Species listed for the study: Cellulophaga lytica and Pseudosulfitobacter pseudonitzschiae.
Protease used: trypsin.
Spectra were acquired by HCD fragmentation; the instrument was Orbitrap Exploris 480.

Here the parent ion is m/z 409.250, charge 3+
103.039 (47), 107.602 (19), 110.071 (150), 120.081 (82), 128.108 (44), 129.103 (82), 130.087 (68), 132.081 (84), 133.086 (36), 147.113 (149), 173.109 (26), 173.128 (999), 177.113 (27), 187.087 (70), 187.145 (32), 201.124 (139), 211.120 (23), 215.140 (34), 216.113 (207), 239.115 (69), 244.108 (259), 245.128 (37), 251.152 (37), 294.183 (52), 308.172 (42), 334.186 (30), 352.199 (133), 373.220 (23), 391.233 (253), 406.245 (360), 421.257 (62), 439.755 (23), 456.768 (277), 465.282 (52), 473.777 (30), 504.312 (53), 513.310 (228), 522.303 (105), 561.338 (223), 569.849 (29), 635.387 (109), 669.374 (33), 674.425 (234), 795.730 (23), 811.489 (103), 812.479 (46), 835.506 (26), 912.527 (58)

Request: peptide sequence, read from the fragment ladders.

The precursor sits at m/z 409.250 with charge 3+, so the neutral mass is 1224.728 Da.

Reading from the C-terminal end, the y series starts at water plus a proton (19.018):
y1 147.113: +128.095 = K
y2 294.183: +147.070 = F
y3 391.233: +97.050 = P
y4 504.312: +113.079 = L/I
y5 561.338: +57.026 = G
y6 674.425: +113.087 = L/I
y7 811.489: +137.064 = H
y8 912.527: +101.038 = T
From the final y ion to the full peptide (MH+): 313.21 = residues not identified by this step

b series, N-terminal end first, starting from the mass of a proton (1.007):
b2 201.124: +200.117 = a gap consistent with L/I + S, or T + V
b? 835.506: +634.382 = residues not identified by this step
Subtract the last b ion from the whole peptide (MH+, less water): 372.22 = residues not identified by this step

Between the cleavages of b 201.124 and y 912.527, by the precursor mass: 113.09 = L/I

So far the sequence reads <gap 200.117>LTHLGLPFK, with masses in place of the unread parts. L = Leu or Ile.

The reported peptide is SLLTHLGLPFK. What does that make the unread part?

Gap 200.117 -> SL (200.116)
Calculated mass 1224.723 Da; observed 1224.728 Da.

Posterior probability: 99%
Labelled peaks:
* 147.113 = y1
* 294.183 = y2
* 391.233 = y3
* 504.312 = y4
* 561.338 = y5
* 674.425 = y6
* 811.489 = y7
* 406.245 = y7 2+
* 912.527 = y8
* 456.768 = y8 2+
* 513.310 = y9 2+
* 569.849 = y10 2+
* 201.124 = b2
* 835.506 = b8
* 129.103 = y1-H2O
* 130.087 = y1-NH3
* 373.220 = y3-H2O
* 173.128 = a2
* 187.145 = LT-CO internal
* 211.120 = TH-CO internal
* 215.140 = LT internal
* 239.115 = TH internal
* 245.128 = PF internal
* 251.152 = HL internal
* 308.172 = HLG internal
* 334.186 = LTH-H2O internal
* 352.199 = LTH internal
* 421.257 = HLGL internal
* 465.282 = LLTH internal
* 110.071 = imm. H
* 120.081 = imm. F